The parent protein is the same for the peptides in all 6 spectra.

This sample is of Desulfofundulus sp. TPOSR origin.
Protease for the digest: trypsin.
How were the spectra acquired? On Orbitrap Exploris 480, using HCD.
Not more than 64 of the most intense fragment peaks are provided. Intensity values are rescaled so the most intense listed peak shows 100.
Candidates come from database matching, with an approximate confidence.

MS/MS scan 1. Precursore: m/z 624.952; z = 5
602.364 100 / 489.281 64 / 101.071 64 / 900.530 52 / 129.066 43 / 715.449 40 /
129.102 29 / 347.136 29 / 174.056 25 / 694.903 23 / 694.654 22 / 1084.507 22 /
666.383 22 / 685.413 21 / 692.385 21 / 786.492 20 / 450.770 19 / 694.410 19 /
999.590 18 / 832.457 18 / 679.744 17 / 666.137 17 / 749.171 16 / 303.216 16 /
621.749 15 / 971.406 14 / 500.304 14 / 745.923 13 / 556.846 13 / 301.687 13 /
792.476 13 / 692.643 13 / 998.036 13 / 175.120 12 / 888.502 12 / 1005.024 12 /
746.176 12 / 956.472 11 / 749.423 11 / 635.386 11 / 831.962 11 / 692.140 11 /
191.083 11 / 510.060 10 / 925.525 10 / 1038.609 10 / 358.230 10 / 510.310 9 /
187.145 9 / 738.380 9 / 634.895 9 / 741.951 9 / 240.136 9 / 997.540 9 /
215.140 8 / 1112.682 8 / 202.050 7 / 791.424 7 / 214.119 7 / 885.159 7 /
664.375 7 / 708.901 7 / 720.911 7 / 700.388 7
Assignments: {"y1 +R": 175.120, "y2 +K": 303.216, "y4 +GE": 489.281, "y5 +I": 602.364, "y5^2": 301.687, "y6 +I": 715.449, "y6^2": 358.230, "y7 +A": 786.492, "y8 +N": 900.530, "y8^2": 450.770, "y9 +V": 999.590, "y9^2": 500.304, "y10 +L": 1112.682, "y10^2": 556.846, "y12^2 +GV": 634.895, "y13^2 +T": 685.413, "y14^2 +L": 741.951, "y15^2 +T": 792.476, "y19^3": 679.744, "y26^3": 925.525, "b2 +GA": 129.066, "b3 +W(diox)": 347.136, "b10": 1084.507, "b19^2": 1005.024, "a2": 101.071, "internal TL-CO": 187.145, "internal VN": 214.119, "internal TL": 215.140}
Likeliest peptide: GAW(diox)LSTHGELPVEKTLTGVLVNAIIGEKR
Assignment confidence: very likely

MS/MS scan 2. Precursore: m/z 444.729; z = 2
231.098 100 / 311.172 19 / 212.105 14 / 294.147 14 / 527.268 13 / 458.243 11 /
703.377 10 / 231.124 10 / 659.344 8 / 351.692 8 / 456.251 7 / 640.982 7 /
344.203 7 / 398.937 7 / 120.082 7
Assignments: {"y2 +PD": 231.098, "b2 +NP": 212.105, "b3 +V": 311.172, "b4 +F": 458.243, "y6-H2O": 659.344, "b3-NH3": 294.147, "b5-H2O": 527.268, "imm(F)": 120.082}
Likeliest peptide: NPVFSLPD
Assignment confidence: very likely

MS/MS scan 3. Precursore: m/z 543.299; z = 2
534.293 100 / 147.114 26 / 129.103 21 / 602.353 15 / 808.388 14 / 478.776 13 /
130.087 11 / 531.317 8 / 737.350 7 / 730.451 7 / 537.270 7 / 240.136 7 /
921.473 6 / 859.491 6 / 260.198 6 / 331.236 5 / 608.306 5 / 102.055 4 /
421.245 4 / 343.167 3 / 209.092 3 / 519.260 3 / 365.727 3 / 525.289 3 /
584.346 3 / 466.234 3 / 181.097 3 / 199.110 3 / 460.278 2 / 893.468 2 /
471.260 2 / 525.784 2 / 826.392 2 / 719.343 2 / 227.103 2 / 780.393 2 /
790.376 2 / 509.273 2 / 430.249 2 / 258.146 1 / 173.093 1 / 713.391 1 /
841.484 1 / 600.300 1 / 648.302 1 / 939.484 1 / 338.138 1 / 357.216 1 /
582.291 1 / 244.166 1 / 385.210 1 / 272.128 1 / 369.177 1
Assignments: {"y1 +K": 147.114, "y2 +I": 260.198, "y3 +A": 331.236, "y4 +E": 460.278, "y5 +A": 531.317, "y6 +A": 602.353, "y7 +K": 730.451, "y7^2": 365.727, "y8 +E": 859.491, "y8^2": 430.249, "y9^2 +P": 478.776, "b2 +EP": 227.103, "b8": 826.392, "b9 +I": 939.484, "y1-H2O": 129.103, "y1-NH3": 130.087, "y6-H2O": 584.346, "y7-NH3^2": 357.216, "y8-H2O": 841.484, "y8-H2O^2": 421.245, "b2-H2O": 209.092, "b3-H2O": 338.138, "b4-H2O": 466.234, "b5-H2O": 537.270, "b6-H2O": 608.306, "b7-H2O": 737.350, "b7-H2O^2": 369.177, "b8-H2O": 808.388, "b9-H2O": 921.473, "a1": 102.055, "a2": 199.110, "parent-H2O^2": 534.293, "internal EK-H2O": 240.136, "internal EK": 258.146, "internal AAE": 272.128, "internal AEAI": 385.210}
Likeliest peptide: EPEKAAEAIK
Assignment confidence: near certain

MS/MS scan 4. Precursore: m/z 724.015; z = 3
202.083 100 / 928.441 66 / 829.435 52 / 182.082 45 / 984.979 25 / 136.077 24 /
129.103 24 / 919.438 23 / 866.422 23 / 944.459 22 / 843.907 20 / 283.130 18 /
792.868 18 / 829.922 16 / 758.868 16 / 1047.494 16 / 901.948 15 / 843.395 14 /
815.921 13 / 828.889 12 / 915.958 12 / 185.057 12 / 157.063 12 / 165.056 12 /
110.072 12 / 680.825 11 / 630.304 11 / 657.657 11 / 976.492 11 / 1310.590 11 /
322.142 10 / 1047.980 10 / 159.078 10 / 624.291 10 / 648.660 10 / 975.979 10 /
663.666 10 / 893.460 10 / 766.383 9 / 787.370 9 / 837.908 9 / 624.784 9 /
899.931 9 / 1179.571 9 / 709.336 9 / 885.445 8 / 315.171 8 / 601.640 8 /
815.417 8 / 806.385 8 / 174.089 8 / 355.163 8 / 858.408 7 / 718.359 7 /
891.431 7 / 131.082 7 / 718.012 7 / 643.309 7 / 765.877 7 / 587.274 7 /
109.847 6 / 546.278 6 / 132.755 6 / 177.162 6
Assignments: {"y1 +Y": 182.082, "y2 +T": 283.130, "y11": 1179.571, "y12 +M": 1310.590, "y14^2 +HH": 792.868, "y15^2 +T": 843.395, "y16^2 +L": 899.931, "y17^2 +G": 928.441, "y18^2 +L": 984.979, "b2 +SN": 202.083, "b3 +L": 315.171, "b15^2": 837.908, "b16^2 +G": 866.422, "b17^2 +V": 915.958, "b18^2 +G": 944.459, "y3-H2O": 322.142, "y16-NH3^2": 891.431, "y17-H2O^2": 919.438, "y18-H2O^2": 975.979, "b2-NH3": 185.057, "b4-NH3": 355.163, "b15-H2O^2": 828.889, "a2": 174.089, "parent-H2O^3": 718.012, "internal GT-CO": 131.082, "internal GT": 159.078, "imm(H)": 110.072, "imm(Y)": 136.077}
Likeliest peptide: SNLGLTHHMFGRDHAGVGTY
Assignment confidence: near certain

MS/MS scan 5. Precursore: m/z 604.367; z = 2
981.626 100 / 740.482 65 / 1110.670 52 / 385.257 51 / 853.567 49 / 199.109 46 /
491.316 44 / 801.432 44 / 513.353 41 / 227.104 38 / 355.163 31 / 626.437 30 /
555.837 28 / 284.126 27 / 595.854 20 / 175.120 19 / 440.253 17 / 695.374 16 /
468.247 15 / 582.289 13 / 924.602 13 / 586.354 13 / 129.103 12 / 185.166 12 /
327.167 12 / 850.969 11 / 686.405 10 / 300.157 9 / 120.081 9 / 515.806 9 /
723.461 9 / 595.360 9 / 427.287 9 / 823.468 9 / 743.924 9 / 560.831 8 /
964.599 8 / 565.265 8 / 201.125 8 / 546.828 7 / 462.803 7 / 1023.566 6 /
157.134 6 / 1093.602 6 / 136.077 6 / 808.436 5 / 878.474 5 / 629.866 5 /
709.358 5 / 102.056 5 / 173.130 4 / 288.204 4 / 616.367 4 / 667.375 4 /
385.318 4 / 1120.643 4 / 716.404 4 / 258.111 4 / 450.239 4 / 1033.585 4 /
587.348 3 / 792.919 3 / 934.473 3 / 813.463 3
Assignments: {"y1 +R": 175.120, "y2 +I": 288.204, "y3 +P": 385.257, "y4 +K": 513.353, "y5 +I": 626.437, "y6 +N": 740.482, "y7 +L": 853.567, "y7^2": 427.287, "y8 +A": 924.602, "y8^2": 462.803, "y9 +G": 981.626, "y9^2": 491.316, "y10 +E": 1110.670, "y10^2": 555.837, "b2 +PE": 227.104, "b3 +G": 284.126, "b4 +A": 355.163, "b5 +L": 468.247, "b6 +N": 582.289, "b7 +I": 695.374, "b8 +K": 823.468, "y6-NH3": 723.461, "y9-NH3": 964.599, "y10-H2O^2": 546.828, "b5-H2O": 450.239, "b6-NH3": 565.265, "a2": 199.109, "a4": 327.167, "a5": 440.253, "parent-H2O^2": 595.360, "parent-NH3^2": 595.854, "internal EGA": 258.111, "imm(E)": 102.056}
Likeliest peptide: PEGALNIKPIR
Assignment confidence: near certain

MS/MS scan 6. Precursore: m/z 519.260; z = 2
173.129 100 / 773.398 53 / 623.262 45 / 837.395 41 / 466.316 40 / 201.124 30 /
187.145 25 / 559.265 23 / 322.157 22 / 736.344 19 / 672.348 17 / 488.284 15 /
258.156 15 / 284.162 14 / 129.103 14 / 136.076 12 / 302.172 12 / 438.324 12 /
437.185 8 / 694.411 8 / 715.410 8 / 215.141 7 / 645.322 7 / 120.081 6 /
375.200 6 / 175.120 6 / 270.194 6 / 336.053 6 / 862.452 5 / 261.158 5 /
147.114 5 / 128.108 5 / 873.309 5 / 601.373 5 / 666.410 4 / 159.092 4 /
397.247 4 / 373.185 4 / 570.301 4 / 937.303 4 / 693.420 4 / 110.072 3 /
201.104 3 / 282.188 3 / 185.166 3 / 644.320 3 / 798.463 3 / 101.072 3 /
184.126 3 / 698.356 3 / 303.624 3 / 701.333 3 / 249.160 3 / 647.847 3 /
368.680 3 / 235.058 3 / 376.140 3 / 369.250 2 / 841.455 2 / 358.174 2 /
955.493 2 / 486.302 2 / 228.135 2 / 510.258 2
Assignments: {"y1 +R": 175.120, "y2 +M(ox)": 322.157, "y3 +D": 437.185, "y4 +W": 623.262, "y5 +L": 736.344, "y5^2": 368.680, "y6 +T": 837.395, "b2 +SI": 201.124, "b3 +T": 302.172, "y2-CH4SO": 258.156, "y3-CH4SO": 373.185, "y4-CH4SO": 559.265, "y4-NH3^2": 303.624, "y5-CH4SO": 672.348, "y6-CH4SO": 773.398, "b3-H2O": 284.162, "b4-H2O": 397.247, "b6-H2O": 698.356, "a2": 173.129, "parent-H2O^2": 510.258, "internal IT-CO": 187.145, "internal IT": 215.141, "imm(W)": 159.092}
Likeliest peptide: SITLWDM(ox)R
Assignment confidence: near certain

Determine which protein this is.
sulfate adenylyltransferase (SAMN02745219_03055, A0A1M6L4S9, Desulfofundulus thermosubterraneus).

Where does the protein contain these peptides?
EPEKAAEAIK (17-26), GAWLSTHGELPVEKTLTGVLVNAIIGEKR (208-236), SITLWDMR (266-273), SNLGLTHHMFGRDHAGVGTY (288-307), PEGALNIKPIR (321-331), NPVFSLPD (410-417).

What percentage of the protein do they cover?
Coverage 20% (86/420 residues).